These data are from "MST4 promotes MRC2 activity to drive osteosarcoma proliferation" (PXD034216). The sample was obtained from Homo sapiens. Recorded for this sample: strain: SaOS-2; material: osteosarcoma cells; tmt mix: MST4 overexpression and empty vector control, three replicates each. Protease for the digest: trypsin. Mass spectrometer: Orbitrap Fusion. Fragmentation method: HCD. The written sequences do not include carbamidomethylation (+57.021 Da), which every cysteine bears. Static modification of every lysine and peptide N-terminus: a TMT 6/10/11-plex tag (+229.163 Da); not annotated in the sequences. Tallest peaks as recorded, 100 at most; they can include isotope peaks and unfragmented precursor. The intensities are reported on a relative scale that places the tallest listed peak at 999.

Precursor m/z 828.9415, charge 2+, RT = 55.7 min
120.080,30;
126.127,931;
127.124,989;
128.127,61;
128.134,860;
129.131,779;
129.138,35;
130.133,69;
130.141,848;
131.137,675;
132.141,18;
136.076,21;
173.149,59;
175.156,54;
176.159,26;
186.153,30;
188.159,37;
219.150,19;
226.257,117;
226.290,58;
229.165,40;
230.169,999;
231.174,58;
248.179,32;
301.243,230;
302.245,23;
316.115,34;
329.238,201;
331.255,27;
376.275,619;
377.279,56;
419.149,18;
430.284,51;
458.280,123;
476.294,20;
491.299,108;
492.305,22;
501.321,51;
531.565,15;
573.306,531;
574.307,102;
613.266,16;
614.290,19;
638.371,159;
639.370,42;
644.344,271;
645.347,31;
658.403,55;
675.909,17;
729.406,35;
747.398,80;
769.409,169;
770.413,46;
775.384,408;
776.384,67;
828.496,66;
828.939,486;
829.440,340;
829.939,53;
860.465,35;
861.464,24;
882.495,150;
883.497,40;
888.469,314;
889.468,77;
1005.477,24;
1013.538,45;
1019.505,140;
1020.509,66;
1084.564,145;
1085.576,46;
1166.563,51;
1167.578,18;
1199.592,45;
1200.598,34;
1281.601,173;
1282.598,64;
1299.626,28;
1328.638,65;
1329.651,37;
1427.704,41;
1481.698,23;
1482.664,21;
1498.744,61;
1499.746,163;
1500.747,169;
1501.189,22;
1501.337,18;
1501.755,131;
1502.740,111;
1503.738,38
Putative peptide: VEDAMLMFDK
Assignment confidence: 0.99
PTMs: only the fixed ones | Monoisotopic mass: 1655.8668 Da | Precursor mass error: +1.0 ppm | Matched intensity: 87% | Bonds covered: 9 of 9 | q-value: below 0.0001 | Protein: RNA-binding protein Musashi homolog 2 (MSI2, Q96DH6) | Position in protein: 136-145 | Order taken from the database: none
Peak assignments: [(120.080, "imm F"), (126.127, "tag reporter"), (127.124, "tag reporter"), (128.127, "tag reporter"), (128.134, "tag reporter"), (129.131, "tag reporter"), (129.138, "tag reporter"), (130.133, "tag reporter"), (130.141, "tag reporter"), (131.137, "tag reporter"), (132.141, "tag reporter isotope"), (230.169, "cleaved tag"), (231.174, "cleaved tag isotope"), (301.243, "a1"), (302.245, "a1 isotope"), (316.115, "int EDA"), (329.238, "b1"), (376.275, "y1"), (377.279, "y1 isotope"), (430.284, "a2"), (458.280, "b2"), (491.299, "y2"), (492.305, "y2 isotope"), (573.306, "b3"), (574.307, "b3 isotope"), (638.371, "y3"), (639.370, "y3 isotope"), (644.344, "b4"), (645.347, "b4 isotope"), (769.409, "y4"), (770.413, "y4 isotope"), (775.384, "b5"), (776.384, "b5 isotope"), (828.939, "prec^2"), (829.440, "prec^2 isotope"), (829.939, "prec^2 2nd isotope"), (882.495, "y5"), (883.497, "y5 isotope"), (888.469, "b6"), (889.468, "b6 isotope"), (1013.538, "y6"), (1019.505, "b7"), (1020.509, "b7 isotope"), (1084.564, "y7"), (1085.576, "y7 isotope"), (1166.563, "b8"), (1199.592, "y8"), (1200.598, "y8 isotope"), (1281.601, "b9"), (1282.598, "b9 isotope"), (1328.638, "y9"), (1329.651, "y9 isotope")]